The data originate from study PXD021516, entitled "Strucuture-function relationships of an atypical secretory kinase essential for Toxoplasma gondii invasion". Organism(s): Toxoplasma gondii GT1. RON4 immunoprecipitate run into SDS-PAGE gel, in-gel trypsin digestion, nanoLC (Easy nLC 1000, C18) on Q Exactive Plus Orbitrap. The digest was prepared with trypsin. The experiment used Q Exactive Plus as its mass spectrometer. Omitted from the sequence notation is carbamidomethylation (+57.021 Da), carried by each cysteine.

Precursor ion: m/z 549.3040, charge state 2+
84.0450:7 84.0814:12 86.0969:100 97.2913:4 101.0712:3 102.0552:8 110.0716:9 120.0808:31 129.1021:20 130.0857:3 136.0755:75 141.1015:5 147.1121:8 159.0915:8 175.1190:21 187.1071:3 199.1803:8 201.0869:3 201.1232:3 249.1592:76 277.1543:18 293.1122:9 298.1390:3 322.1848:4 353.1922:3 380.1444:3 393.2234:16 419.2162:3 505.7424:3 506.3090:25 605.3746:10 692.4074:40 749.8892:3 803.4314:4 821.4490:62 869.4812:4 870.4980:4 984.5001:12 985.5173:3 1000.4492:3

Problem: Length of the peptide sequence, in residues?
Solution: Peptide length = 9 residues.

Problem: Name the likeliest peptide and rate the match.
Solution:
- LYESVLAFR: 0.99

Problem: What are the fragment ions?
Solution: 175.1190 (y1); 322.1848 (y2); 393.2234 (y3); 506.3090 (y4); 605.3746 (y5); 692.4074 (y6); 821.4490 (y7); 277.1543 (b2); 803.4314 (y7-H2O); 249.1592 (a2); 187.1071 (internal SV); 293.1122 (internal YE); 380.1444 (internal YES); 84.0450 (imm(E-H2O)); 86.0969 (imm(L/I)); 102.0552 (imm(E)); 120.0808 (imm(F)); 136.0755 (imm(Y))

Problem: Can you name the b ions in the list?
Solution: b2.

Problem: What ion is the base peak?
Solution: Ion imm(L/I) is the peak at m/z 86.0969: the immonium ion of leucine or isoleucine.

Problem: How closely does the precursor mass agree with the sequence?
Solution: The error is +1.6 ppm, given a calculated m/z of 549.3031.

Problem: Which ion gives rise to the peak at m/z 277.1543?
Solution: You are looking at b2 at m/z 277.1543, which corresponds to the first 2 residues (LY), charge 1+.